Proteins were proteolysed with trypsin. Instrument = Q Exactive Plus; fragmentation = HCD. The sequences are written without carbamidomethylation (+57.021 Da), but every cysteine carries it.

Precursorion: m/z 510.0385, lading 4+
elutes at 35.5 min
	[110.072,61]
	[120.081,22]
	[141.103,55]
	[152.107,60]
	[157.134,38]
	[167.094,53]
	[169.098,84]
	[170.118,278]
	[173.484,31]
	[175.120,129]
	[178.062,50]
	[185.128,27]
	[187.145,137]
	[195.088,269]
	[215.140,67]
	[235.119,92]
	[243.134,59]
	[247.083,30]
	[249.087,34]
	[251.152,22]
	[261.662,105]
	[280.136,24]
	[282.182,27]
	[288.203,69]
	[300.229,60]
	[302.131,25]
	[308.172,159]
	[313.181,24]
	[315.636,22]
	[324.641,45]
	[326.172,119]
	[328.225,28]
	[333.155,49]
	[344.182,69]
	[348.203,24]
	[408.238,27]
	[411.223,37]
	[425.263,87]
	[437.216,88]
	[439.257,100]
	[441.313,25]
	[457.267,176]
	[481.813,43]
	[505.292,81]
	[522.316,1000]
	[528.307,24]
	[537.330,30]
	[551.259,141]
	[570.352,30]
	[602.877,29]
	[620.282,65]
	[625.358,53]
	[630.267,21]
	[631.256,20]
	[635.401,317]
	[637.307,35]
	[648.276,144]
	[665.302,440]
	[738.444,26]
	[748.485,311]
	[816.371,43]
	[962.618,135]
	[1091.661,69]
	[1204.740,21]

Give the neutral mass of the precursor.
Multiplying (m/z − 1.00728) by 4 gives a neutral mass of 2036.125 Da.

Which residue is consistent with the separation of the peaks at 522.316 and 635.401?
That is a gap of 113.085, so it matches leucine or isoleucine (L/I) (residue mass 113.084).

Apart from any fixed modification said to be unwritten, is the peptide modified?
Yes, this peptide carries hydroxyisobutyrylation on K11.

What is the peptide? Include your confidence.
GHLENNPALEK(hib)LLPHIR
Confidence in the match: good, 90%

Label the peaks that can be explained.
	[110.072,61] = H immonium
	[120.081,22] = n/a
	[141.103,55] = PA-CO internal
	[152.107,60] = n/a
	[157.134,38] = AL-CO internal
	[167.094,53] = a2
	[169.098,84] = PA internal
	[170.118,278] = n/a
	[173.484,31] = n/a
	[175.120,129] = y1
	[178.062,50] = n/a
	[185.128,27] = AL internal
	[187.145,137] = n/a
	[195.088,269] = b2
	[215.140,67] = LE-CO internal
	[235.119,92] = PH internal
	[243.134,59] = LE internal
	[247.083,30] = n/a
	[249.087,34] = n/a
	[251.152,22] = HL internal
	[261.662,105] = y4^2
	[280.136,24] = n/a
	[282.182,27] = PAL internal
	[288.203,69] = y2
	[300.229,60] = K(hib)L-CO internal
	[302.131,25] = n/a
	[308.172,159] = b3
	[313.181,24] = n/a
	[315.636,22] = n/a
	[324.641,45] = b6-NH3^2
	[326.172,119] = EK(hib)-H2O internal
	[328.225,28] = K(hib)L internal
	[333.155,49] = b6^2
	[344.182,69] = EK(hib) internal
	[348.203,24] = LPH internal
	[408.238,27] = y3-NH3
	[411.223,37] = PALE internal
	[425.263,87] = y3
	[437.216,88] = b4
	[439.257,100] = LEK(hib)-H2O internal
	[441.313,25] = n/a
	[457.267,176] = LEK(hib) internal
	[481.813,43] = y7^2
	[505.292,81] = y4-NH3
	[522.316,1000] = y4
	[528.307,24] = ALEK(hib) internal
	[537.330,30] = y8-H2O^2
	[551.259,141] = b5
	[570.352,30] = LEK(hib)L internal
	[602.877,29] = y9^2
	[620.282,65] = n/a
	[625.358,53] = PALEK(hib) internal
	[630.267,21] = n/a
	[631.256,20] = n/a
	[635.401,317] = y5
	[637.307,35] = a6
	[648.276,144] = b6-NH3
	[665.302,440] = b6
	[738.444,26] = PALEK(hib)L internal
	[748.485,311] = y6
	[816.371,43] = b8-NH3
	[962.618,135] = y7
	[1091.661,69] = y8
	[1204.740,21] = y9